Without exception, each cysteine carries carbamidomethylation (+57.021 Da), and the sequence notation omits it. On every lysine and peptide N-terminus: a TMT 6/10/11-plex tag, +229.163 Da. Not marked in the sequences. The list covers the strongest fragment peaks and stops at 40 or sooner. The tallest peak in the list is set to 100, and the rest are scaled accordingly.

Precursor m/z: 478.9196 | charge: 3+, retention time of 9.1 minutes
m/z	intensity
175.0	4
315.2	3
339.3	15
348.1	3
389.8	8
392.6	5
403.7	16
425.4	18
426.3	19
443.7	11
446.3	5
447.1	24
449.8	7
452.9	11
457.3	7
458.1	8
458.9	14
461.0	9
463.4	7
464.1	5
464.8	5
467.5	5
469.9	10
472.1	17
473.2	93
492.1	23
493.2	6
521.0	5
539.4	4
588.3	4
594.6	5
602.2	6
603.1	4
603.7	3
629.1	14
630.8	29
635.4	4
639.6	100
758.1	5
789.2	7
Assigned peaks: 175.0 is y(1) +R, 492.1 is y(4) +PYG, 629.1 is y(5) +H, 539.4 is y(8)^2 +YRE, 339.3 is b(4)^2, 403.7 is b(5)^2 +E, 472.1 is b(6)^2 +H, 521.0 is b(7)^2 +P, 630.8 is b(9)^2 +YG, 473.2 is prec-H2O^3
Leading candidate: GAYREHPYGR
Estimated confidence: very high
Mods: only the fixed ones
Formula: C61[13C]4H96N19[15N]O17
Monoisotopic mass: 1433.7367 Da
Precursor mass error: +0.2 ppm
Share of listed intensity explained: 40%
Cleavages seen: 6 of 9
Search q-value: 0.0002
Protein's organism: Mus musculus
Precursor neutral mass: 1433.737 Da
Order taken from the database: G1-A2, Y3-R4, Y8-G9

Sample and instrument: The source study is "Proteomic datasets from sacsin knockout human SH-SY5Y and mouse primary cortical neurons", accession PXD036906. The material is from Mus musculus. Enzymatic digestion was performed using trypsin. Precursor fragmentation: CID. MS2 resolution: low (0.5 m/z tolerance).